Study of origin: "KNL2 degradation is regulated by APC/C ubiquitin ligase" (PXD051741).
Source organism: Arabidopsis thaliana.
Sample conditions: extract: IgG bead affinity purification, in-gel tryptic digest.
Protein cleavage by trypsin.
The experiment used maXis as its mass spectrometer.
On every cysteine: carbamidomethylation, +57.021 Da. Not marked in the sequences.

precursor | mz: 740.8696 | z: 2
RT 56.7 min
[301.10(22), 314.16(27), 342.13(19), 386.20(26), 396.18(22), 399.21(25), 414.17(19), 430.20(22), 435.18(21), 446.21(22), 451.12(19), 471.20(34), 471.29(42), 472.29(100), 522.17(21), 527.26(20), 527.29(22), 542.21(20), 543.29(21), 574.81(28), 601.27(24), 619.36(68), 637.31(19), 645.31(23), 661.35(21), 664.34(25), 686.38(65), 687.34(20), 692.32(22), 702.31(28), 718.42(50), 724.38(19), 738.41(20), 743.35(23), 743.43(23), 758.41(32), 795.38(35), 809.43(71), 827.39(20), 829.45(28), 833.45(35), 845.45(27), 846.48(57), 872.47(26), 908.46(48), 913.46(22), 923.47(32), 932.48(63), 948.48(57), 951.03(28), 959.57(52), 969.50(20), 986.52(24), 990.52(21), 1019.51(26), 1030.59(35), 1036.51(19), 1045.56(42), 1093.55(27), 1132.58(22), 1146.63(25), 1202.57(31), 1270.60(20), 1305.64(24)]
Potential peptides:
  MGM(ox)DALQVFPISR [low, 60%]
  M(ox)GMDALQVFPISR [low, 40%]
These differ only in where the modification sits.
Precursor neutral mass: 1479.725 Da
Assigned peaks for the leading candidate:
b4 451.12
y8-H2O^2+ 471.29
y4 472.29
b5 522.17
y5 619.36
y6 718.42
y7-NH3 829.45
y7 846.48
y8 959.57
y9 1030.59
b11-NH3 1202.57